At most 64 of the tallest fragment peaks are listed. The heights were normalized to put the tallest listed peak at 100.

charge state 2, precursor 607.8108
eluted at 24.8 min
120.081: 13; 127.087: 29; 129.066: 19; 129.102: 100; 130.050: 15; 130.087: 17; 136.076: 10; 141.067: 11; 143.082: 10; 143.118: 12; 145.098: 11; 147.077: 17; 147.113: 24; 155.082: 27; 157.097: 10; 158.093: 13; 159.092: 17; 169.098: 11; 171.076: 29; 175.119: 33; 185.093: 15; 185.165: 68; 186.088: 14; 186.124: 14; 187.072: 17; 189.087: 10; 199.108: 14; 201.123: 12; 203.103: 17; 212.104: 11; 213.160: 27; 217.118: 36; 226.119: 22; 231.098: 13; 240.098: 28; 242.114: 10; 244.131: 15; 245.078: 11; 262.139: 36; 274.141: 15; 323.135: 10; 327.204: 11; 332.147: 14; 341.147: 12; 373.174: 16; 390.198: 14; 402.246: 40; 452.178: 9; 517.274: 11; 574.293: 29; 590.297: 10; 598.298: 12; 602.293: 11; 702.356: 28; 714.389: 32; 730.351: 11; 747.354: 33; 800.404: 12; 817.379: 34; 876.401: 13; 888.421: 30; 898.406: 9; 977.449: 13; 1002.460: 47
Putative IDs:
1) IVNADQGN[Deamidated]GGLR (99%)
PTMs: deamidation on N8 | Bond coverage: 8 of 11 | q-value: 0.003 | Observed mass: 1213.607 Da | Order taken from the database: I1-V2, G9-L11
Fragment matches:
- y1-NH3, 158.09
- y1, 175.12
- a2, 185.17
- b2, 213.16
- b3, 327.20
- y4, 402.25
- y5, 517.27
- y6, 574.29
- y7, 702.36
- y8, 817.38
- y9, 888.42
- y10, 1002.46

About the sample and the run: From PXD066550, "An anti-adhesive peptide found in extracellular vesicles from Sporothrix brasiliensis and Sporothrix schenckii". Derived from Sporothrix sp. The protease used was trypsin. The peptide ions were fragmented by HCD; the mass spectrometer was Orbitrap Exploris 480.